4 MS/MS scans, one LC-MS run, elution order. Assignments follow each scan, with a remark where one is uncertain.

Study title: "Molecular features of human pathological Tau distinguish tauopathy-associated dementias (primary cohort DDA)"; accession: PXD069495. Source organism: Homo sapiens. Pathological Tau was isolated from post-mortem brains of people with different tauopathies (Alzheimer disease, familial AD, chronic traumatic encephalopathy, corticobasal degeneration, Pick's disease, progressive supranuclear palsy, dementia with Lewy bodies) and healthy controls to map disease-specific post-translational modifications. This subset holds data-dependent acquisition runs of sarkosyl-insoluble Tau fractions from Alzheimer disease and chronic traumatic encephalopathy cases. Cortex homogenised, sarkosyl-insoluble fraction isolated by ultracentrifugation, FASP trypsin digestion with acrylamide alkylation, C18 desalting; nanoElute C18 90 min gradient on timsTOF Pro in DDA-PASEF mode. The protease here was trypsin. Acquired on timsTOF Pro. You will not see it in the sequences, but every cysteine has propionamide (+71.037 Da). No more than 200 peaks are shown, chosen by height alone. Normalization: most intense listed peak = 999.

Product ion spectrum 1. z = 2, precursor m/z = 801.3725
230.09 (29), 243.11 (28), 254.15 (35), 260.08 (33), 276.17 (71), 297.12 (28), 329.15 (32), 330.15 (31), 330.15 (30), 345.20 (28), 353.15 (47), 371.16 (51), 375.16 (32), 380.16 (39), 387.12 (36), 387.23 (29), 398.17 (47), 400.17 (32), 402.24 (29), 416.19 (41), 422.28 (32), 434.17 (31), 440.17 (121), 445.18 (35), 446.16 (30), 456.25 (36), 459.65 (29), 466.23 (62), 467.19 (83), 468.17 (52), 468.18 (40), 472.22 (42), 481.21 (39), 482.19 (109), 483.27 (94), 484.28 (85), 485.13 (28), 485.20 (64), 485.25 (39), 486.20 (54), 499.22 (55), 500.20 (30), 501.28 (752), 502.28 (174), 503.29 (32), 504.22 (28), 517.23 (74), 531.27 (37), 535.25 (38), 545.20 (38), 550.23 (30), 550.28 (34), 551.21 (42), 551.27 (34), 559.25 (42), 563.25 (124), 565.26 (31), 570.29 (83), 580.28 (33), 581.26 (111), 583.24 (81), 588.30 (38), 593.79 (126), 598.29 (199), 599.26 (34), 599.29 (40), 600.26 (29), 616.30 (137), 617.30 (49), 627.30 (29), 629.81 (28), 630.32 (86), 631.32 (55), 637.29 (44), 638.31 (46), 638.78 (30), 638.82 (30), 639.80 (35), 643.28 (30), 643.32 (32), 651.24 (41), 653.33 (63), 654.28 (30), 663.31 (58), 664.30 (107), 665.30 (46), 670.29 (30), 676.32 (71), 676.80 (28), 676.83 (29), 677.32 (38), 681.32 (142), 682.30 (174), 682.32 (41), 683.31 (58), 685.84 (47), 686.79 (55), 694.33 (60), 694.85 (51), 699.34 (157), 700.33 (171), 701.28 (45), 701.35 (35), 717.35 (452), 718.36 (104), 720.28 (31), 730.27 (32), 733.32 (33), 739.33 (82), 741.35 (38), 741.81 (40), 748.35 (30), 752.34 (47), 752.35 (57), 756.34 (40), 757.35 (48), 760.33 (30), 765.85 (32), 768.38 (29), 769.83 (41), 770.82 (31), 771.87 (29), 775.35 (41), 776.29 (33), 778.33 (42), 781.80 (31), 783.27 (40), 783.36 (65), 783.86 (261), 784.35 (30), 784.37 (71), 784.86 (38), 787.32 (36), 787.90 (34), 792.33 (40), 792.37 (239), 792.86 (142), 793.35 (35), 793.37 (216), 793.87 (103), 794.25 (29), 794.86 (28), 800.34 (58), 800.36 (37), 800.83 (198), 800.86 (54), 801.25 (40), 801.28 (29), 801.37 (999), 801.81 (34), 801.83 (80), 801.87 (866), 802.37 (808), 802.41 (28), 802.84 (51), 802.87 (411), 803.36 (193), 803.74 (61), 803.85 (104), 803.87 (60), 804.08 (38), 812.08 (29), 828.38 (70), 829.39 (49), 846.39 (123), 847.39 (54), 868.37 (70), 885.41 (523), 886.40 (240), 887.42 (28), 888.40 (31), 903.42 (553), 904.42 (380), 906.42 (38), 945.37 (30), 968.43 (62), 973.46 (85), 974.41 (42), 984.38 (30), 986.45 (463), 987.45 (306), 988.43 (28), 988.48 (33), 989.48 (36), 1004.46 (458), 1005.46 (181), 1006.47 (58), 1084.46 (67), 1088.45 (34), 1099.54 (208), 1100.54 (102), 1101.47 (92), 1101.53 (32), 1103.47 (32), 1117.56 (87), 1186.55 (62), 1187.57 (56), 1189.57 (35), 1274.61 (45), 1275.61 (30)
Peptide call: VDNSSLT(-18.01)GESEPQTR (0.70); alternatively VDNSS(-18.01)LTGESEPQTR (0.10); alternatively VDNS(-18.01)SLTGESEPQTR (0.05)
These differ only in where the modification sits.
Fragment ions for the leading candidate:
276.17,y2
501.28,y4
630.32,y5
717.35,y6
846.39,y7
903.42,y8
986.45,y9
1099.54,y10
550.28,y10++
1186.55,y11
593.79,y11++
637.29,y12++
694.33,y13++
616.30,b6
699.34,b7
756.34,b8
885.41,b9
1101.47,b11
483.27,y4-H2O
700.33,y6-NH3
828.38,y7-H2O
968.43,y9-H2O
398.17,b4-H2O
485.20,b5-H2O
598.29,b6-H2O
599.26,b6-NH3
681.32,b7-H2O
682.30,b7-NH3
739.33,b8-NH3
868.37,b9-NH3
1084.46,b11-NH3
588.30,a6
792.37,prec-H2O++
801.37,prec++
502.28,y4 M+1
599.29,b6-H2O M+1
617.30,b6 M+1
682.32,b7-H2O M+1
683.31,b7-NH3 M+1
718.36,y6 M+1
801.87,prec++ M+1
802.37,prec++ M+2
802.87,prec++ M+3
847.39,y7 M+1
886.40,b9 M+1
904.42,y8 M+1
987.45,y9 M+1
1100.54,y10 M+1

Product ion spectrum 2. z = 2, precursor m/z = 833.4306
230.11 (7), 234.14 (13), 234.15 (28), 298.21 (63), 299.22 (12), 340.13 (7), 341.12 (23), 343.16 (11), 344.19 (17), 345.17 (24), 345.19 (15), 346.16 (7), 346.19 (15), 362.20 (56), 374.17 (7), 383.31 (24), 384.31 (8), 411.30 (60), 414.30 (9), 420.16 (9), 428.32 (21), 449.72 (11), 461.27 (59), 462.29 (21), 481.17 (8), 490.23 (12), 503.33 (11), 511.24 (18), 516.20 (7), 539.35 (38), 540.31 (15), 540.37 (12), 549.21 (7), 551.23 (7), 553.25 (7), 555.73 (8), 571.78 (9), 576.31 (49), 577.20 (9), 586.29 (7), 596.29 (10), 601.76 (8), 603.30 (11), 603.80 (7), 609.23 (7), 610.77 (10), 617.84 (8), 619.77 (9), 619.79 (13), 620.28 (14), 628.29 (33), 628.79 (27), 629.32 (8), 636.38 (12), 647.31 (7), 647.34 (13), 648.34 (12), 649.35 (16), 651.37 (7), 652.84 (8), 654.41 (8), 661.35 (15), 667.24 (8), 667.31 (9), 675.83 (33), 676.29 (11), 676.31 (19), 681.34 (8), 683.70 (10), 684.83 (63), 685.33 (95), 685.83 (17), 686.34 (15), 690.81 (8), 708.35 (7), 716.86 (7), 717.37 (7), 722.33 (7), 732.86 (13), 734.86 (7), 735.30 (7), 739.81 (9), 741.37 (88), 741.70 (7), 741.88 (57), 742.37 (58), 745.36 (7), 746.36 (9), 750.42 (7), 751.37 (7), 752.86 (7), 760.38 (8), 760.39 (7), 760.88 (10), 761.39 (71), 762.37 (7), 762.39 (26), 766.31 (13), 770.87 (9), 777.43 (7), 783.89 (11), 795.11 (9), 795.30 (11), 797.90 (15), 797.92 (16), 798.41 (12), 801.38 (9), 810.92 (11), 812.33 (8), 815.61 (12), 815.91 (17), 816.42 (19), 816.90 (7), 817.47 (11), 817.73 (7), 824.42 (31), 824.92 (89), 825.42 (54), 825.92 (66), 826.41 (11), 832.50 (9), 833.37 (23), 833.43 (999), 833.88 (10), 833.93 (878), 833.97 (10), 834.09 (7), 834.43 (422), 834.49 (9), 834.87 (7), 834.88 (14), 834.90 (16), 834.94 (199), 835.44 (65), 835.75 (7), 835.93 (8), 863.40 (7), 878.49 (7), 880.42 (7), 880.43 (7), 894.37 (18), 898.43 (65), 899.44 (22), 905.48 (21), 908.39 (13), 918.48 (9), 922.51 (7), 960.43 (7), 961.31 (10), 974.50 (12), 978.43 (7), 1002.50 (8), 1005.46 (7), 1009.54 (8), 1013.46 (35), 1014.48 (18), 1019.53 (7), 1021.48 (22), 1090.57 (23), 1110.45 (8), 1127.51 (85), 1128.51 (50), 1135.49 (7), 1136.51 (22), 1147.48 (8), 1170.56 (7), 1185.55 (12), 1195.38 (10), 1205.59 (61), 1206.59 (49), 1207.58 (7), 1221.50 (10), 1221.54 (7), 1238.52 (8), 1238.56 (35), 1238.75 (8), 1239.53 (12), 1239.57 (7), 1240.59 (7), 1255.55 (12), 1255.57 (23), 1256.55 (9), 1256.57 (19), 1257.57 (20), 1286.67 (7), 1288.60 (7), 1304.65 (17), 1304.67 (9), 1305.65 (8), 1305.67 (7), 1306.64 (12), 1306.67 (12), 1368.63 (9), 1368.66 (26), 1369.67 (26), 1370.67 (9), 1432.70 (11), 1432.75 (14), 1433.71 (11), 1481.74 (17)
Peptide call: ALLLQNDHNADVQSK (0.99)
Share of listed intensity explained: 73%
Backbone bonds with an ion: 14 of 14
Specificity: one end was not made by the enzyme
Fragment ions:
234.14,y2
362.20,y3
461.27,y4
576.31,y5
647.34,y6
761.39,y7
898.43,y8
449.72,y8++
1013.46,y9
1127.51,y10
1255.57,y11
628.29,y11++
1368.66,y12
684.83,y12++
1481.74,y13
741.37,y13++
797.92,y14++
298.21,b3
411.30,b4
539.35,b5
905.48,b8
1019.53,b9
1090.57,b10
1205.59,b11
603.30,b11++
1304.67,b12
652.84,b12++
1432.70,b13
716.86,b13++
760.38,b14++
344.19,y3-H2O
345.17,y3-NH3
629.32,y6-H2O
880.43,y8-H2O
1238.56,y11-NH3
619.77,y11-NH3++
675.83,y12-H2O++
676.31,y12-NH3++
732.86,y13-NH3++
636.38,b6-NH3
750.42,b7-H2O
1002.50,b9-NH3
1286.67,b12-H2O
708.35,b13-NH3++
751.37,b14-H2O++
824.42,prec-H2O++
824.92,prec-NH3++
833.43,prec++
603.80,b11++ M+1
628.79,y11++ M+1
685.33,y12++ M+1
685.83,y12++ M+2
686.34,y12++ M+3
741.88,y13++ M+1
742.37,y13++ M+2
760.88,b14++ M+1
762.39,y7 M+1
825.42,prec-NH3++ M+1
825.92,prec-NH3++ M+2
833.93,prec++ M+1
834.43,prec++ M+2
899.44,y8 M+1
1128.51,y10 M+1
1206.59,b11 M+1
1239.57,y11-NH3 M+1
1256.57,y11 M+1
1257.57,y11 M+2
1305.67,b12 M+1
1369.67,y12 M+1
1370.67,y12 M+2

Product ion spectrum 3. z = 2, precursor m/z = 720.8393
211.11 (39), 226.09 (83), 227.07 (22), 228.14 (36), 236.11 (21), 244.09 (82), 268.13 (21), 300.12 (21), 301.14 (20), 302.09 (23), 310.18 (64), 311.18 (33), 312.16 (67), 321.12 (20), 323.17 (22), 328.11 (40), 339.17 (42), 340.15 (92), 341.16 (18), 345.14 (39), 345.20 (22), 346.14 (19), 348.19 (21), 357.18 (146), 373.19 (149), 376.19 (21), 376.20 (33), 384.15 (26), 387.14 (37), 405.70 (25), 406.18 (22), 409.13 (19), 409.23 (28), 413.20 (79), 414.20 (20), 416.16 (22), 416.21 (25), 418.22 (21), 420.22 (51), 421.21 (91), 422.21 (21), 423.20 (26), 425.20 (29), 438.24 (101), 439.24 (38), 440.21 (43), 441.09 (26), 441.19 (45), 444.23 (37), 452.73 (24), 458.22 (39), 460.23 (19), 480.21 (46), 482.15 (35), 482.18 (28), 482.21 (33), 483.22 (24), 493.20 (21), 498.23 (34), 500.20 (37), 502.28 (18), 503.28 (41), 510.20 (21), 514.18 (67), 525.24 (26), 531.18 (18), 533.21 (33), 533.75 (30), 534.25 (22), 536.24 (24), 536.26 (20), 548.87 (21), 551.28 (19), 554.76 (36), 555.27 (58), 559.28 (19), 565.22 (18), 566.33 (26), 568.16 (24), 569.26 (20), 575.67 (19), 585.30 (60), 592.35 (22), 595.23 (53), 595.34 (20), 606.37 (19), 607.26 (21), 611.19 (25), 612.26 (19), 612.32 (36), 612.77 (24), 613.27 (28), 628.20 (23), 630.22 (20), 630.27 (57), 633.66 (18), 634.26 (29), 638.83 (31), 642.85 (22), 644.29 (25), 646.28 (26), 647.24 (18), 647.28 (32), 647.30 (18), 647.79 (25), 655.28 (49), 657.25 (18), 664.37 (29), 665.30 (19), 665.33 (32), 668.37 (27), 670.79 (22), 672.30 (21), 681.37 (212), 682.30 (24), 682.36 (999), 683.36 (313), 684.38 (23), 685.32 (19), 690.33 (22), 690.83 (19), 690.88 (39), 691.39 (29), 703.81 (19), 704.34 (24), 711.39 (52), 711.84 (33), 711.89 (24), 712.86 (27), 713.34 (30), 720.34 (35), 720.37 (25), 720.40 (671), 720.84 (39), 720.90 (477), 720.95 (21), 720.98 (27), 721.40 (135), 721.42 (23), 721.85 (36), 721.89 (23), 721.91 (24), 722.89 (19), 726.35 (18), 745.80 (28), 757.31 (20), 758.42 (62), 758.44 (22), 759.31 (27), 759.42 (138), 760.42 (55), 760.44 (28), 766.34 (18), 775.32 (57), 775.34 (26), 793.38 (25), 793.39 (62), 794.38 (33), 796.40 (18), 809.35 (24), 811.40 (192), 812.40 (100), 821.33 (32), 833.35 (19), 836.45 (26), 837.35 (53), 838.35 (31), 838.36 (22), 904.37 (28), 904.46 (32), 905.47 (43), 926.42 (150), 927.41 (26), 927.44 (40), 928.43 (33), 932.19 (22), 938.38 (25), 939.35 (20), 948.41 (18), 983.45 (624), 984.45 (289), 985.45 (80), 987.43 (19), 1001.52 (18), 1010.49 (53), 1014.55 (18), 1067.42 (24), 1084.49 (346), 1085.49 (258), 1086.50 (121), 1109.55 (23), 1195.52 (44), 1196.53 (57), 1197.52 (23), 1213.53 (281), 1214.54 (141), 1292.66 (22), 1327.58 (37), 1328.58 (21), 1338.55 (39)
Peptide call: LNETGDEPFQYK (0.99)
Share of listed intensity explained: 50%
Backbone bonds with an ion: 10 of 11
Specificity: one end was not made by the enzyme
Fragment ions:
310.18,y2
438.24,y3
585.30,y4
682.36,y5
811.40,y6
926.42,y7
983.45,y8
1084.49,y9
1213.53,y10
607.26,y10++
1327.58,y11
228.14,b2
357.18,b3
458.22,b4
630.27,b6
759.31,b7
420.22,y3-H2O
421.21,y3-NH3
665.33,y5-NH3
793.39,y6-H2O
794.38,y6-NH3
483.22,y8-H2O++
533.75,y9-H2O++
534.25,y9-NH3++
1195.52,y10-H2O
1196.53,y10-NH3
655.28,y11-H2O++
211.11,b2-NH3
339.17,b3-H2O
340.15,b3-NH3
440.21,b4-H2O
441.19,b4-NH3
498.23,b5-NH3
612.26,b6-H2O
838.35,b8-H2O
711.84,prec-H2O++
244.09,NE internal
345.14,NET internal
373.19,PFQ internal
341.16,b3-NH3 M+1
346.14,NET internal M+1
439.24,y3 M+1
683.36,y5 M+1
812.40,y6 M+1
984.45,y8 M+1
985.45,y8 M+2
1085.49,y9 M+1
1086.50,y9 M+2
1214.54,y10 M+1
1328.58,y11 M+1

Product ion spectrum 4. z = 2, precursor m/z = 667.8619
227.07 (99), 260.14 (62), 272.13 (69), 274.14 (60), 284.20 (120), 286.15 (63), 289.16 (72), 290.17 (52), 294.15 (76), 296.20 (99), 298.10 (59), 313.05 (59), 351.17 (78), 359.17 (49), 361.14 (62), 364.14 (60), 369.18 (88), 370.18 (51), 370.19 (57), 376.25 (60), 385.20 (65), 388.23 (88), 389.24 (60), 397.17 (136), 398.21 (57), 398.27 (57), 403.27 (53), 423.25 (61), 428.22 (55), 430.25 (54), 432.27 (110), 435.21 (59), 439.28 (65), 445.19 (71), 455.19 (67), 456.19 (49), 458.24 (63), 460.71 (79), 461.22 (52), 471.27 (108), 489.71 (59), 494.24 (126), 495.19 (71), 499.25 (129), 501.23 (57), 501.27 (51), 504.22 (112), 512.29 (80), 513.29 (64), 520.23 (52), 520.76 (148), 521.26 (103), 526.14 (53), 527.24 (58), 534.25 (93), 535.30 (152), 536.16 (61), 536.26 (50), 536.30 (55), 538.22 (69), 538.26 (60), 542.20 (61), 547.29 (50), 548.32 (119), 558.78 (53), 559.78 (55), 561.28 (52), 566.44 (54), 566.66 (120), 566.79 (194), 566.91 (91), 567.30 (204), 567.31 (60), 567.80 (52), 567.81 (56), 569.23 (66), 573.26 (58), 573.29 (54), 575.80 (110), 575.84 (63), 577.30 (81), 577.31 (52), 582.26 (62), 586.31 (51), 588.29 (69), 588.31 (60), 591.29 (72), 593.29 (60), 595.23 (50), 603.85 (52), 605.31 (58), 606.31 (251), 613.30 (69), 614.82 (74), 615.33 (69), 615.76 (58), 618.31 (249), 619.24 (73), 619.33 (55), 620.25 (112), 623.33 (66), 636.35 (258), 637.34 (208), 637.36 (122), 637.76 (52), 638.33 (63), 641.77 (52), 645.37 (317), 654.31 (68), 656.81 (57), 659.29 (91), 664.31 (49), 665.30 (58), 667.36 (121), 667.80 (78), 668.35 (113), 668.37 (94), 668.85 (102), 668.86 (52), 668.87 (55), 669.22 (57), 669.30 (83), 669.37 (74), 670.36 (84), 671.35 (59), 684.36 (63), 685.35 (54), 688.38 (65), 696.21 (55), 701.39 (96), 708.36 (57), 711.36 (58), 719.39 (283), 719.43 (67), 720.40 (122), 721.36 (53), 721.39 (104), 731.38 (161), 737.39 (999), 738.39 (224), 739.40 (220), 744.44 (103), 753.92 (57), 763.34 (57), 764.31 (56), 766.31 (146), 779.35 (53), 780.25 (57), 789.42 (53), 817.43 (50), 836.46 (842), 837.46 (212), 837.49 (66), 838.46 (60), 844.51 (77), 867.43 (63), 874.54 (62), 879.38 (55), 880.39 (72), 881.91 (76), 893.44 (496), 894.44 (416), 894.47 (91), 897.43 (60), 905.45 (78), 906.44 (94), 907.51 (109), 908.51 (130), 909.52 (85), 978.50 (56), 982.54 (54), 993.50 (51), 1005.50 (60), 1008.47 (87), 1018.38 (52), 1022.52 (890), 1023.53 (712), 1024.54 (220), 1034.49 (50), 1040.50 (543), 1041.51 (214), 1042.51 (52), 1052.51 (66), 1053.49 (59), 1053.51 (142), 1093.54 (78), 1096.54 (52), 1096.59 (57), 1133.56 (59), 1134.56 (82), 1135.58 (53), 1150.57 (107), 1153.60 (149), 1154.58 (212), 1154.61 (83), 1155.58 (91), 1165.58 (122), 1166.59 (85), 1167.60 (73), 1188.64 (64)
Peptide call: ALQN(+0.98)AVTTFVNR (0.98)
Share of listed intensity explained: 31%
Backbone bonds with an ion: 9 of 11
Fragment ions:
289.16,y2
388.23,y3
535.30,y4
636.35,y5
737.39,y6
836.46,y7
907.51,y8
1022.52,y9
1150.57,y10
575.80,y10++
428.22,b4
499.25,b5
272.13,y2-NH3
619.33,y5-NH3
719.39,y6-H2O
1005.50,y9-NH3
1133.56,y10-NH3
566.79,y10-H2O++
623.33,y11-H2O++
567.30,y10-H2O++ M+1
567.80,y10-H2O++ M+2
720.40,y6-H2O M+1
721.39,y6-H2O M+2
738.39,y6 M+1
837.46,y7 M+1
838.46,y7 M+2
1023.53,y9 M+1
1024.54,y9 M+2
1134.56,y10-NH3 M+1